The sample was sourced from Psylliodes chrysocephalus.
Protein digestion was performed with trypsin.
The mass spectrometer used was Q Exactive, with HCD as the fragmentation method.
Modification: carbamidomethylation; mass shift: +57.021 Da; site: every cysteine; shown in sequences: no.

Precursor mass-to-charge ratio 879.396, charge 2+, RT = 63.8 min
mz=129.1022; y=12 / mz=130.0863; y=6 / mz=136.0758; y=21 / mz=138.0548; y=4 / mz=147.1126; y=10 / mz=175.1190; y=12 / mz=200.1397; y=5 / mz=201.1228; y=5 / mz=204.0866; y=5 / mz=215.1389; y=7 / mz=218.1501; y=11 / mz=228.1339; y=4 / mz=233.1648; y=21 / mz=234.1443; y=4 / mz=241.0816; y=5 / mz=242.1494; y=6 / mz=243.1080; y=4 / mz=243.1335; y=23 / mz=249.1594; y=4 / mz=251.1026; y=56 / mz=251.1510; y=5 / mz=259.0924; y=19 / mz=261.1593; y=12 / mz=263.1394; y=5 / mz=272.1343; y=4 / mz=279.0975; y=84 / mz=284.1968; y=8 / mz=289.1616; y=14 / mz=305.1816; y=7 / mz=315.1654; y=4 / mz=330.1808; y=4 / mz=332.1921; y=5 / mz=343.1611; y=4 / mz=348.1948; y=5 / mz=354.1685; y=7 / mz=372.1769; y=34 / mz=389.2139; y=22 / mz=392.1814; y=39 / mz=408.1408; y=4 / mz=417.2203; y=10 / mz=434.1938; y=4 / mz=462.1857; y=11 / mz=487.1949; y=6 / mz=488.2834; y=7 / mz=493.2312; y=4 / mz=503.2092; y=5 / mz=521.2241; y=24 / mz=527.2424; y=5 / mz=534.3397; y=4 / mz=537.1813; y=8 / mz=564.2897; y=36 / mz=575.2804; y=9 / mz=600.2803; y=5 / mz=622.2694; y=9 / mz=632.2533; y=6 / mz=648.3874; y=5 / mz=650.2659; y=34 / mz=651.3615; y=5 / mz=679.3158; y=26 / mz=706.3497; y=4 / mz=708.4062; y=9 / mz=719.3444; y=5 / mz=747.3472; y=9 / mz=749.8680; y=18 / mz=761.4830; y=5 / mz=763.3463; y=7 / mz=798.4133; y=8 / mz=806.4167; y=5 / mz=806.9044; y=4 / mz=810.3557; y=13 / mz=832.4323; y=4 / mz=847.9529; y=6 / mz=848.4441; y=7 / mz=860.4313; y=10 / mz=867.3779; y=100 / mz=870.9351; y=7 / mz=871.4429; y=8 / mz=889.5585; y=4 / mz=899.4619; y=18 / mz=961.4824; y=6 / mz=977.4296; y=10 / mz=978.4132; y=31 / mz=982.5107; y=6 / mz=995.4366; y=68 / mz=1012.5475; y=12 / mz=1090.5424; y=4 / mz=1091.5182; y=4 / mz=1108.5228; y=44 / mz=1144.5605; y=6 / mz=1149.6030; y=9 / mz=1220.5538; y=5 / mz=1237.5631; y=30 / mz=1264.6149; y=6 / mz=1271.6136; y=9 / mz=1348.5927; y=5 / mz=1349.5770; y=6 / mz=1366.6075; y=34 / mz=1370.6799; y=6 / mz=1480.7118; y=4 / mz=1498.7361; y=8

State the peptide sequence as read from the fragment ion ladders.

The precursor at m/z 879.396, charge 2+, has a neutral mass of 1756.777 Da.

Reading from the C-terminal end, the y series starts at water plus a proton (19.018):
y1 175.1190: +156.1012 = R
y2 289.1616: +114.0426 = N
y3 417.2203: +128.0587 = Q
y4 564.2897: +147.0694 = F
y5 679.3158: +115.0261 = D
y6 810.3557: +131.0399 = M
y7 867.3779: +57.0222 = G
y8 995.4366: +128.0587 = Q
y9 1108.5228: +113.0862 = L/I
y10 1237.5631: +129.0403 = E
y11 1366.6075: +129.0444 = E
From the last y ion to the intact peptide (MH+): 391.18 = an unresolved gap

Here is the b series, read from the N-terminus and starting from a proton (1.007):
b2 279.0975: +278.0902 = maybe D + Y, or F + M, or M + M(+15.99); order not shown
b3 392.1814: +113.0839 = L/I
b4 521.2241: +129.0427 = E
b5 650.2659: +129.0418 = E
b6 763.3463: +113.0804 = L/I

From these steps alone: <278.0902>LEELQGMDFQNR. L is written for L/I.

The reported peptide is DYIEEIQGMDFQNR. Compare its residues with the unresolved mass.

278.0902 Da is DY, whose residues add up to 278.090.
The peptide's calculated mass is 1756.773 Da.

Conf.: firm, 99%
Marked peaks: 136.08 is imm(Y) | 175.12 is y(1)+ | 215.14 is int(IE-CO) | 241.08 is int(EE-H2O) | 242.15 is int(IQ) | 243.11 is int(QN) | 243.13 is int(IE) | 251.10 is a(2)+ | 259.09 is int(EE) | 272.13 is y(2)-NH3+ | 279.10 is b(2)+ | 289.16 is y(2)+ | 354.17 is int(IEE-H2O) | 372.18 is int(IEE) | 392.18 is b(3)+ | 417.22 is y(3)+ | 434.19 is y(7)++ | 493.23 is a(4)+ | 503.21 is b(4)-H2O+ | 521.22 is b(4)+ | 564.29 is y(4)+ | 622.27 is a(5)+ | 632.25 is b(5)-H2O+ | 650.27 is b(5)+ | 679.32 is y(5)+ | 763.35 is b(6)+ | 810.36 is y(6)+ | 867.38 is y(7)+ | 977.43 is y(8)-H2O+ | 978.41 is y(8)-NH3+ | 995.44 is y(8)+ | 1108.52 is y(9)+ | 1237.56 is y(10)+ | 1348.59 is y(11)-H2O+ | 1349.58 is y(11)-NH3+ | 1366.61 is y(11)+